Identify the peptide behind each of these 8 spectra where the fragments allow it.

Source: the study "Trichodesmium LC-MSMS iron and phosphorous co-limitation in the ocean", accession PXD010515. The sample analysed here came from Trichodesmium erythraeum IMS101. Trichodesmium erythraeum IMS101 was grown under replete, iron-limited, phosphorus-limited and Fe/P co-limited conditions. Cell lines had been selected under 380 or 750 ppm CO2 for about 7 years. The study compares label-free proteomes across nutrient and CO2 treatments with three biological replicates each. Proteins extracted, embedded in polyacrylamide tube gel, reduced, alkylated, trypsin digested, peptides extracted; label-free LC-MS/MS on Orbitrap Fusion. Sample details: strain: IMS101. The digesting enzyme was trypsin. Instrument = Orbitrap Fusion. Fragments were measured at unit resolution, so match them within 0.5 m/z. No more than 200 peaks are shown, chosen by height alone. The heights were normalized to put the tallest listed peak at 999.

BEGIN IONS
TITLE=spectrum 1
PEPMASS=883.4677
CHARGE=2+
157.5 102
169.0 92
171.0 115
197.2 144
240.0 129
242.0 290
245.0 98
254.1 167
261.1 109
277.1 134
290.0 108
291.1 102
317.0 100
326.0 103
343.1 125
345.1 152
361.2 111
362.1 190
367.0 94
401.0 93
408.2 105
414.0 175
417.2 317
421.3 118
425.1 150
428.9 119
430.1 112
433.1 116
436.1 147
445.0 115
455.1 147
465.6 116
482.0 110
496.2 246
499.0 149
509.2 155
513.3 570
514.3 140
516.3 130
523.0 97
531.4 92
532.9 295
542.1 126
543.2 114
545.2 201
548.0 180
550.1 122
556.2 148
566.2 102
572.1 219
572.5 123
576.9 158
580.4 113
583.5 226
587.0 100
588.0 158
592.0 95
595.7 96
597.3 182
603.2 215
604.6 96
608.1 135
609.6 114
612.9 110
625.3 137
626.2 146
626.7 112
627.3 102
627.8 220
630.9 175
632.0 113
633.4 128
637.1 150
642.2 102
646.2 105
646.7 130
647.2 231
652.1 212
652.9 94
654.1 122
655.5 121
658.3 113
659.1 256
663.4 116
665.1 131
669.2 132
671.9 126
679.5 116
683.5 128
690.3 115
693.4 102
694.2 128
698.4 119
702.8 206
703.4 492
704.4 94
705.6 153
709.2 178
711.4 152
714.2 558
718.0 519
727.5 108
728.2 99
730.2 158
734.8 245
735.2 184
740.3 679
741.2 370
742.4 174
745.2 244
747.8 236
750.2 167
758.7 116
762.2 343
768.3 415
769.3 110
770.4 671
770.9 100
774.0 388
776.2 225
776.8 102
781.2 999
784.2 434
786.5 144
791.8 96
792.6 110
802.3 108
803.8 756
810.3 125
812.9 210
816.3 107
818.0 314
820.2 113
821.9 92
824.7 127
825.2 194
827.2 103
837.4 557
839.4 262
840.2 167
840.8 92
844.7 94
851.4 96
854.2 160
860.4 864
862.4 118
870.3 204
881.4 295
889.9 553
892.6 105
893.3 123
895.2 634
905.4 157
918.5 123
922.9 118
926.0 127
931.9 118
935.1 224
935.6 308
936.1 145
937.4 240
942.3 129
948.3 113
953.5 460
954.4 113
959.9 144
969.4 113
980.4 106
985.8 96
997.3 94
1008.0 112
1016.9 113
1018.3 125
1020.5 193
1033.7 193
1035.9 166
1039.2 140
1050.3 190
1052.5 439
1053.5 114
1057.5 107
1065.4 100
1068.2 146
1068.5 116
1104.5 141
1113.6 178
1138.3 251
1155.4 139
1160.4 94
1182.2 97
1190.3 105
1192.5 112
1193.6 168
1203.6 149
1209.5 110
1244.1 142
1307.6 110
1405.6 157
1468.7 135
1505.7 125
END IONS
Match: VPTPDGM(+15.99)VNVNIPAGIR (fairly confident, 90%)
Marked peaks:
ion	m/z
a2	169.0
y3	345.1
y5-NH3	496.2
y5	513.3
y5 isotope	514.3
y6	626.2
b7	714.2
y7	740.3
y7 isotope	741.2
y8	839.4
y8 isotope	840.2
y9	953.5
y9 isotope	954.4
y10	1052.5
y10 isotope	1053.5
y14	1468.7

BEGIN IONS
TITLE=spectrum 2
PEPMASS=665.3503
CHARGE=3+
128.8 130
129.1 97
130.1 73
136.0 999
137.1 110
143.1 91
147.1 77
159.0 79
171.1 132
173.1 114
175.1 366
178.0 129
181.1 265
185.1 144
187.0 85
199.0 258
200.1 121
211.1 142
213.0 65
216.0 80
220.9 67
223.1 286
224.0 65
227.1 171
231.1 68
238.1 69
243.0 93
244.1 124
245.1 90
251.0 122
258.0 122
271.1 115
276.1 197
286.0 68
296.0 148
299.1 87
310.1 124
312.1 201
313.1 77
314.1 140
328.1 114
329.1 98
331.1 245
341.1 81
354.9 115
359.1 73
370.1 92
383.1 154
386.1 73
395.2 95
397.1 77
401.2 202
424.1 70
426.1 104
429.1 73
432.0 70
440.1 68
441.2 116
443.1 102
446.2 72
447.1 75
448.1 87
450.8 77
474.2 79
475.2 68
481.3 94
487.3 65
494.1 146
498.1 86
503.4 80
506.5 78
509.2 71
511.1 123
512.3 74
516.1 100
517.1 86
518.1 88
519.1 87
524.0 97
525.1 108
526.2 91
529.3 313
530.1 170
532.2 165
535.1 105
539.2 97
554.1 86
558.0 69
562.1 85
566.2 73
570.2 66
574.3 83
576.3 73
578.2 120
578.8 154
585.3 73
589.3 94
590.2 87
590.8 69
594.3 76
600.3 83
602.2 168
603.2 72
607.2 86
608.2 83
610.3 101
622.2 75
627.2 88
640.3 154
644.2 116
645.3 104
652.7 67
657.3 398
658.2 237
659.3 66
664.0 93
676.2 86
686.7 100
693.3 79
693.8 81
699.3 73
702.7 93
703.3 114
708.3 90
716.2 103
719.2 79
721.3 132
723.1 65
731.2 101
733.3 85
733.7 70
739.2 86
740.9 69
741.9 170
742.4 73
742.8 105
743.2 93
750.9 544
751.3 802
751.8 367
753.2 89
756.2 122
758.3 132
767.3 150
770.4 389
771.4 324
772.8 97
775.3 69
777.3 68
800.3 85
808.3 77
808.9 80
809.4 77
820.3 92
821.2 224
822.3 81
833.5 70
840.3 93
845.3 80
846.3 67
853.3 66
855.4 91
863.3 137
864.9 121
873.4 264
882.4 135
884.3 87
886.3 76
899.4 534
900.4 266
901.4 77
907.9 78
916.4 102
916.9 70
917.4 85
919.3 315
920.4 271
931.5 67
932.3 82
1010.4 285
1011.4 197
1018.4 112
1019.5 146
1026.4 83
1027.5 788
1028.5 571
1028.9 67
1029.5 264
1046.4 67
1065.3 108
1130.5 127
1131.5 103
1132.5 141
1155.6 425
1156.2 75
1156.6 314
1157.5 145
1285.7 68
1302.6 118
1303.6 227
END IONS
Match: YSQDPTFKQELQQLLR (confident, 99%)
Marked peaks:
ion	m/z
Y immonium	136.0
y1	175.1
a2	223.1
b2	251.0
y2-NH3	271.1
y3	401.2
b4	494.1
y4	529.3
y5-NH3	640.3
y5	657.3
b12++	733.3
y12++	751.3
y6	770.4
y13++	808.3
b7-H2O	821.2
b7-H2O isotope	822.3
y7	899.4
y7 isotope	900.4
y8	1027.5
y8 isotope	1028.5
y9	1155.6
y10-NH3	1285.7
y10	1302.6

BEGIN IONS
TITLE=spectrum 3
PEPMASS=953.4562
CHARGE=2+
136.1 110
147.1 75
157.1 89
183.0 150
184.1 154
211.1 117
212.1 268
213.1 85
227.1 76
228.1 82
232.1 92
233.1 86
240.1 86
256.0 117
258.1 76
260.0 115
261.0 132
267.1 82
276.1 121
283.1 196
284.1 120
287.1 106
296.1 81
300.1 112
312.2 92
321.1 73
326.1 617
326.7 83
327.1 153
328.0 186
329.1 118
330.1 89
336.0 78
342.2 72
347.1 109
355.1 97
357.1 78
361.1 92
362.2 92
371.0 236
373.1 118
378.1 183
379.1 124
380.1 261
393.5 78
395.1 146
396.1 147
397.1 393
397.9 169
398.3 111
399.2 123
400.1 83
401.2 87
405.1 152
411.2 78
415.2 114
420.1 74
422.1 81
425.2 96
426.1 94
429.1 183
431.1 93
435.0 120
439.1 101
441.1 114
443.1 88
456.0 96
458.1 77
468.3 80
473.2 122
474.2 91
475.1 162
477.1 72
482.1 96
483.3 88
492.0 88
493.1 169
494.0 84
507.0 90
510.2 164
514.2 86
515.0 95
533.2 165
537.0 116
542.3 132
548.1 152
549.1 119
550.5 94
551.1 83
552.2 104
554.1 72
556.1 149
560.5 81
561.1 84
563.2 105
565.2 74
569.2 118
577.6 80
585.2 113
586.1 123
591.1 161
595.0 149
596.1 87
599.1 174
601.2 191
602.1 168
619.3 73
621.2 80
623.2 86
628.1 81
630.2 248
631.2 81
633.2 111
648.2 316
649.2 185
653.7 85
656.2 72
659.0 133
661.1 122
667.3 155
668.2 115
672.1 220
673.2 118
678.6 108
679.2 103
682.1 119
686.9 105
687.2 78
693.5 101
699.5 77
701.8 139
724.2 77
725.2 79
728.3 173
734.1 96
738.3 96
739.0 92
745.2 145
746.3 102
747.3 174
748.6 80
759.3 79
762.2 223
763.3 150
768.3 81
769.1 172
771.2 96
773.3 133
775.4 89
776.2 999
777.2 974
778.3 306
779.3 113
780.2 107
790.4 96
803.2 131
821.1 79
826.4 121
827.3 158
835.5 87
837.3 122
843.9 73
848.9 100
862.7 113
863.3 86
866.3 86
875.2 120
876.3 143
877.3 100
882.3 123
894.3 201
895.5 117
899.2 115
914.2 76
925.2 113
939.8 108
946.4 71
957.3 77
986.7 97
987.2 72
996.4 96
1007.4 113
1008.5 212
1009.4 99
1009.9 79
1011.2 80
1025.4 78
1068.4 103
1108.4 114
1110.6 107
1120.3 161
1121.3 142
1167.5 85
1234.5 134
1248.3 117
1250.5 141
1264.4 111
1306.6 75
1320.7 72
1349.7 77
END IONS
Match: (-17.03)-QYDPNANILFVDWAEK (fairly confident, 90%)
Marked peaks:
ion	m/z
Y immonium	136.1
y1	147.1
y2	276.1
y3	347.1
b3-NH3	373.1
y4	533.2
b5	601.2
y5-H2O	630.2
y5	648.2
b6	672.1
b6 isotope	673.2
y6	747.3
b7-H2O	768.3
b7-NH3	769.1
b8-NH3	882.3
y7	894.3
y7 isotope	895.5
b8	899.2
y8	1007.4
y10	1234.5

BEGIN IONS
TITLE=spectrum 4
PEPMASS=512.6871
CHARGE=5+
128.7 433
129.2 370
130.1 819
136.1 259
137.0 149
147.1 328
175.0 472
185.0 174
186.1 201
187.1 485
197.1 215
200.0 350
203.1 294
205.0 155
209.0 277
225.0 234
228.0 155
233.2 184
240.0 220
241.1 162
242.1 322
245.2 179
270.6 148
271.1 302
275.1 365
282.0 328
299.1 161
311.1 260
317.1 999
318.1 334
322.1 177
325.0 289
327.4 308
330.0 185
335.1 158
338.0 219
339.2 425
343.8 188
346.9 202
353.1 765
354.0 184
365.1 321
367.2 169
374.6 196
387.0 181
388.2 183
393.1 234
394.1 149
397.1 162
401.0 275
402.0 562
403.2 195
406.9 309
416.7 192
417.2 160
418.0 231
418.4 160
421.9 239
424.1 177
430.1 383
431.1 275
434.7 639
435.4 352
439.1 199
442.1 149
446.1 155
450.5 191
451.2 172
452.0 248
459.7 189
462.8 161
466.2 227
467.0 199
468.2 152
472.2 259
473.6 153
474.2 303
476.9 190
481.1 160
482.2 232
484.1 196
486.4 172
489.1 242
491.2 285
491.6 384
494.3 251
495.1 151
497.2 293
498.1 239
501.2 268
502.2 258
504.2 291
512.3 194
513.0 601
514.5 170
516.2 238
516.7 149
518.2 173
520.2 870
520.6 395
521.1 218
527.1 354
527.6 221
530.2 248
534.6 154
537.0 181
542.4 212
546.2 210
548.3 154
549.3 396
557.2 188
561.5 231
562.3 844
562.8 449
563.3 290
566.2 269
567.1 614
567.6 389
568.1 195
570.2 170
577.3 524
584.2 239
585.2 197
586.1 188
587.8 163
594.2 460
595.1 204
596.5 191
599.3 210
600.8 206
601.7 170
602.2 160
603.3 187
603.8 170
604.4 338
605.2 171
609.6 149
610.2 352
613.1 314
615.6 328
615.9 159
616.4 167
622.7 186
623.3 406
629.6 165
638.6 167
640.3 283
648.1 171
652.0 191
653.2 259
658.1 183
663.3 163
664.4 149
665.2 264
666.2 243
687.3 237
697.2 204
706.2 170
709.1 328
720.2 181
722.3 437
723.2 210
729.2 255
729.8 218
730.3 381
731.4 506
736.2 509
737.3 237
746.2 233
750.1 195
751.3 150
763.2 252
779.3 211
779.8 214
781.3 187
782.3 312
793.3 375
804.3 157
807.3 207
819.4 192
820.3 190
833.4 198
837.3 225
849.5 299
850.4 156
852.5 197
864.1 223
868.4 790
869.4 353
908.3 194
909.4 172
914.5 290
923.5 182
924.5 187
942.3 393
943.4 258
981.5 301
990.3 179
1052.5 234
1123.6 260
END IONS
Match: MANLATIGSHAVNGVAALHTELLKK (confident, 99%)
Marked peaks:
ion	m/z
y1	147.1
a2	175.0
b2	203.1
y2	275.1
b3	317.1
y3	388.2
b4	430.1
b5 or y4	501.2
b6	602.2
y6	731.4
y15++	782.3
y7	868.4
y7 isotope	869.4
y8	981.5
y9	1052.5
y10	1123.6

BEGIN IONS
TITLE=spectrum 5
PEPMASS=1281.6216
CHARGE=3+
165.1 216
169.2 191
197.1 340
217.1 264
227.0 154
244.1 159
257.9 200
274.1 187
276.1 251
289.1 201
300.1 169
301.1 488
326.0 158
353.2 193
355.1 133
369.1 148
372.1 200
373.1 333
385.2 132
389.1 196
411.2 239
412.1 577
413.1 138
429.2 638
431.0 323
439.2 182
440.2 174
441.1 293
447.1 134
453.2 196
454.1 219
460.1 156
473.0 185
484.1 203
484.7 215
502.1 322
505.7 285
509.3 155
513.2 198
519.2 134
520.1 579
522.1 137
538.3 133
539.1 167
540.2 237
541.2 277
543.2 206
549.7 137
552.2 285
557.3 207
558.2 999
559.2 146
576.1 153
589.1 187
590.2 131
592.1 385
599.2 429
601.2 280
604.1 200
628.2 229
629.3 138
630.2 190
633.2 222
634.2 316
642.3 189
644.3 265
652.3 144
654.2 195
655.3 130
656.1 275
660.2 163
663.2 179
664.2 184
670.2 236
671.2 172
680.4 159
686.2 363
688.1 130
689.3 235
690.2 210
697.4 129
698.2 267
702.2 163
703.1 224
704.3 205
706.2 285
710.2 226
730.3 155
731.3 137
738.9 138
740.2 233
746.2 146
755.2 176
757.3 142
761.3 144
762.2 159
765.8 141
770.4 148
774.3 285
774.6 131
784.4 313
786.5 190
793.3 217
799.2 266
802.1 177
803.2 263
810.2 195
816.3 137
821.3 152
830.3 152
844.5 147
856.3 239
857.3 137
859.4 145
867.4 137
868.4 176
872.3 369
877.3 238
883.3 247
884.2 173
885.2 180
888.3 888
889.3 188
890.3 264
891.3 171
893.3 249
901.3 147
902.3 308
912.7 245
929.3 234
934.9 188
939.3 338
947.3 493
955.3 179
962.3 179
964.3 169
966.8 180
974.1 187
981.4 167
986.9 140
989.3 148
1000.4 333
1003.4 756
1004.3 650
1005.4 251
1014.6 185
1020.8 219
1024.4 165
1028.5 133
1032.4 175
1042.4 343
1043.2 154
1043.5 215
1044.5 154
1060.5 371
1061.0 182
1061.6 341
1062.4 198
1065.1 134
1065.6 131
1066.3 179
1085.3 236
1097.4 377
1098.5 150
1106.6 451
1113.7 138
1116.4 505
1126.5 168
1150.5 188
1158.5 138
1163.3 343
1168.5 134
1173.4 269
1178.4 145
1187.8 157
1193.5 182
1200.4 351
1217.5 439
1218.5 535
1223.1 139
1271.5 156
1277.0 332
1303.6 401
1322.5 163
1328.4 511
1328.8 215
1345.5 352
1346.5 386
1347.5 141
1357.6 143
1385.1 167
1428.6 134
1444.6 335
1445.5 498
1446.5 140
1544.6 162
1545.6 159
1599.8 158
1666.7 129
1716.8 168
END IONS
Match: M(+15.99)LQMLGEAGIIEPVVGTDEWNVVQTLDNSEEQGPK (leaning, 75%); or MLQM(+15.99)LGEAGIIEPVVGTDEWNVVQTLDNSEEQGPK (doubtful, 25%)
The peaks do not settle the modification site.
Marked peaks, assuming the first:
ion	m/z
y2	244.1
y3	301.1
b3	389.1
y4	429.2
b4-H2O or y9++	502.1
b4	520.1
y5-H2O	540.2
y5-NH3	541.2
y5	558.2
y5 isotope	559.2
b5	633.2
y6-NH3	670.2
y7	774.3
b8-H2O	872.3
y8	888.3
y8 isotope	889.3
b8	890.3
b8 isotope	891.3
b9-H2O	929.3
b9	947.3
y17++	986.9
b19++	1000.4
y9	1003.4
b10-H2O	1042.4
b10	1060.5
y10	1116.4
b21++	1150.5
b11 or y21++	1173.4
b22++ or y11-NH3	1200.4
y11	1217.5
y12	1345.5
y13	1444.6

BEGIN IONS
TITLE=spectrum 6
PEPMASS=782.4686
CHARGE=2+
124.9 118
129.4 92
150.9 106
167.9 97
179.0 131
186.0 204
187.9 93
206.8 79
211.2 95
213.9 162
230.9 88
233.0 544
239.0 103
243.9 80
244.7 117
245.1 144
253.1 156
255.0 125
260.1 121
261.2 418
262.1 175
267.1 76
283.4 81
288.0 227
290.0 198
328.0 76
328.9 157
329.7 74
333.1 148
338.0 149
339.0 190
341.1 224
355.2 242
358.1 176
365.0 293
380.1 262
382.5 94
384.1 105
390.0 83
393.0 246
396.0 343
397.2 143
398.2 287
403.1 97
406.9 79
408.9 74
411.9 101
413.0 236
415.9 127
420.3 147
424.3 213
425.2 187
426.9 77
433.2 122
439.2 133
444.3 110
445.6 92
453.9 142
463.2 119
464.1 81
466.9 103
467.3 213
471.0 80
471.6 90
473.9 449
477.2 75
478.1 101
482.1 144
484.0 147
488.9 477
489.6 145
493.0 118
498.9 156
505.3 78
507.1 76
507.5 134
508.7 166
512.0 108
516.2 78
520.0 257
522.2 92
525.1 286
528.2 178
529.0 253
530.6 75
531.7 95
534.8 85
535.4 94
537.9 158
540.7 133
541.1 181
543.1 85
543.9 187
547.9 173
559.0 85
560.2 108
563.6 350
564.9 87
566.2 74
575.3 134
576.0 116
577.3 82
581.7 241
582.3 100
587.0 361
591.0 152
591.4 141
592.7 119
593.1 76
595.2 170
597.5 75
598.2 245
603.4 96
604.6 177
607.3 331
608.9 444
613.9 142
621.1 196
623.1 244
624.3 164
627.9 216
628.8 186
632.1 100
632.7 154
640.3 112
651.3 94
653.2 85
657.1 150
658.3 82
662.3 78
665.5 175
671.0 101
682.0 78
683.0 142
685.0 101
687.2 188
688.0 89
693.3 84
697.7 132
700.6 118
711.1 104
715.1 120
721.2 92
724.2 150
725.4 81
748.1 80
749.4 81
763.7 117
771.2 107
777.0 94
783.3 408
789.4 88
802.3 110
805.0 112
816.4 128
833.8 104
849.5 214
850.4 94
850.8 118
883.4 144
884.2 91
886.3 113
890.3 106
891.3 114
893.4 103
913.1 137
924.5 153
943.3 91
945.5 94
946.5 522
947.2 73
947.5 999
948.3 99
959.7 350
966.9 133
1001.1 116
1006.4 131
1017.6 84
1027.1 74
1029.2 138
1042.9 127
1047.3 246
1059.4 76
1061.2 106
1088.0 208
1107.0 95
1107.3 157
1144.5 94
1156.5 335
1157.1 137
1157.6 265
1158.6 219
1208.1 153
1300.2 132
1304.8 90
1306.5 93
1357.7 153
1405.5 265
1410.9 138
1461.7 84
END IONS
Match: IFFPIPTALLYLR (fairly confident, 90%)
Marked peaks:
ion	m/z
a2	233.0
b2	261.2
y2	288.0
a3	380.1
y3-H2O	433.2
y8++	473.9
a4	477.2
b4	505.3
y9++	530.6
b7	816.4
y7	849.5
y7 isotope	850.4
y8	946.5
y9	1059.4
y10	1156.5

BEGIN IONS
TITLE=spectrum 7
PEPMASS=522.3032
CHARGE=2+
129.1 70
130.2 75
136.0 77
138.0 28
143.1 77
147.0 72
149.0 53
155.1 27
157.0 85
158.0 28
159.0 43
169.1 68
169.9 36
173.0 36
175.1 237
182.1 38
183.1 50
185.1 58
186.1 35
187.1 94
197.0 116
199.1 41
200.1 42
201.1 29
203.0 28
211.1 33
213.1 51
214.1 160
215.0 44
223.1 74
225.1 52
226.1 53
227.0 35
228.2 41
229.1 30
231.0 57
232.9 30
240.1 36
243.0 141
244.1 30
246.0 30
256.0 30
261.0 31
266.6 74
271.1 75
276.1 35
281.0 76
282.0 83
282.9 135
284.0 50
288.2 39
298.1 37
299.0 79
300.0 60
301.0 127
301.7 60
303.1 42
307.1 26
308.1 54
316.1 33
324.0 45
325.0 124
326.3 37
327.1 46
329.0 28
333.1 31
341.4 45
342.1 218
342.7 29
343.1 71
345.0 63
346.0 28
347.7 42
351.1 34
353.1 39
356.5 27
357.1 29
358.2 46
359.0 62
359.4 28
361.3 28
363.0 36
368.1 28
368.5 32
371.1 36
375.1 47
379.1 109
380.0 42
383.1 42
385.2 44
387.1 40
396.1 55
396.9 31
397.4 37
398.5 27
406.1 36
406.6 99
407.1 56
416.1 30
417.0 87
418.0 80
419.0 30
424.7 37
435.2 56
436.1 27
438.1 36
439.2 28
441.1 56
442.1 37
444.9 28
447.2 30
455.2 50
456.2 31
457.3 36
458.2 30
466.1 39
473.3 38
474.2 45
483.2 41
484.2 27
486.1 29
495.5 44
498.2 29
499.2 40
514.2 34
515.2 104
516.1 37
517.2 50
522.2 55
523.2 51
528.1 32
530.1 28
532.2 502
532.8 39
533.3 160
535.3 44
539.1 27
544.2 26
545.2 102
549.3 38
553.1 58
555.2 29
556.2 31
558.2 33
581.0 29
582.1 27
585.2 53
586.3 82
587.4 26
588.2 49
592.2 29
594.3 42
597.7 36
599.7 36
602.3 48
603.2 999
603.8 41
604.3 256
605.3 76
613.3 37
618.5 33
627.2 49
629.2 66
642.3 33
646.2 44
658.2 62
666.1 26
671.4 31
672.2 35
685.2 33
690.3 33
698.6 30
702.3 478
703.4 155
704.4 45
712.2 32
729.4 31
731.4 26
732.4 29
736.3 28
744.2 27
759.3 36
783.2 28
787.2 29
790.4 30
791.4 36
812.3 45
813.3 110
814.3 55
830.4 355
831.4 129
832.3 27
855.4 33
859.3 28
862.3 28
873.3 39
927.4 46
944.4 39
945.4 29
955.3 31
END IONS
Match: VNQVAPFLR (confident, 99%)
Marked peaks:
ion	m/z
y1-H2O	157.0
y1	175.1
b2-NH3	197.0
b2	214.1
y2	288.2
b3-H2O	324.0
b3-NH3	325.0
b3	342.1
y3	435.2
b4	441.1
y4-NH3	515.2
y4-NH3 isotope	516.1
y4	532.2
y5-NH3	586.3
y5-NH3 isotope	587.4
y5	603.2
y6	702.3
y6 isotope	703.4
y7-NH3	813.3
y7-NH3 isotope	814.3
y7	830.4
y7 isotope	831.4
y8	944.4
y8 isotope	945.4

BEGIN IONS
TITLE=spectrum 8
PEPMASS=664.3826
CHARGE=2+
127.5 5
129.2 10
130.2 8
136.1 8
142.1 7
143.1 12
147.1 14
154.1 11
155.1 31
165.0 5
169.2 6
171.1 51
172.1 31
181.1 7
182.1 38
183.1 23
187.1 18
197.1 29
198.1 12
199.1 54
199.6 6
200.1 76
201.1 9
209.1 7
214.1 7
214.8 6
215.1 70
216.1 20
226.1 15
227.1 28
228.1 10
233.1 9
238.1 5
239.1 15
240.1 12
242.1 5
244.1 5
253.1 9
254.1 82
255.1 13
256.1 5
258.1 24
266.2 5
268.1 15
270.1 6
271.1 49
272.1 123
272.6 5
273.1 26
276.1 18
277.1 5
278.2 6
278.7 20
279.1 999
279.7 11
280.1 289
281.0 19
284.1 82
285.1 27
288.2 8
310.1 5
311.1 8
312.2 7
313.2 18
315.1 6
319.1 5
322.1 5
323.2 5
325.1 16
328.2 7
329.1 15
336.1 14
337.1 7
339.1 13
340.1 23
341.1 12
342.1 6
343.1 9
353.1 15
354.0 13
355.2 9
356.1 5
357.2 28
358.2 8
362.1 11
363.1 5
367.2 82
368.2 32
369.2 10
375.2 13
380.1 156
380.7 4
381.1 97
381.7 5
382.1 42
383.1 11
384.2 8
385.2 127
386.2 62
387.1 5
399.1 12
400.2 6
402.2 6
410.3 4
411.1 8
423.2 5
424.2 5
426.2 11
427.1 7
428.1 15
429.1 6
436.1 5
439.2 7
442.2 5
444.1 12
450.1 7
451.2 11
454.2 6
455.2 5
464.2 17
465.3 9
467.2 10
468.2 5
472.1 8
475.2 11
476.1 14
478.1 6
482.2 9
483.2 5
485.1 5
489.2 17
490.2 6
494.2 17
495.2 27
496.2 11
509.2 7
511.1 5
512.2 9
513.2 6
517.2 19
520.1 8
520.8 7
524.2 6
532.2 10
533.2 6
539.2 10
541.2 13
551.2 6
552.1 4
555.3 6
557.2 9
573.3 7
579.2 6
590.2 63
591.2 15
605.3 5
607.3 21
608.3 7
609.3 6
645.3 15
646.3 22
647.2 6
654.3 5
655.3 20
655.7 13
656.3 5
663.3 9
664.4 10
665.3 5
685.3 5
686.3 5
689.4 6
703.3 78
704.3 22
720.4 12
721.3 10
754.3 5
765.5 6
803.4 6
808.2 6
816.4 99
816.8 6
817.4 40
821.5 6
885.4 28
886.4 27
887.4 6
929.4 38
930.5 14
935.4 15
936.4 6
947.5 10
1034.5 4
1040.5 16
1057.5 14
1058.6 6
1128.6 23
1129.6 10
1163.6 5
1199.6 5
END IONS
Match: QAAQIILTNVEK (confident, 99%)
Marked peaks:
ion	m/z
b2-H2O	182.1
b2	200.1
b3-NH3	254.1
y2-H2O	258.1
b3	271.1
y3-H2O	357.2
y3-H2O isotope	358.2
b5-NH3	495.2
b5-NH3 isotope	496.2
y5	590.2
y5 isotope	591.2
b6-H2O	607.3
precursor-H2O++	655.3
y6	703.3
y6 isotope	704.3
y7	816.4
y8	929.4
y8 isotope	930.5
y10	1128.6
y10 isotope	1129.6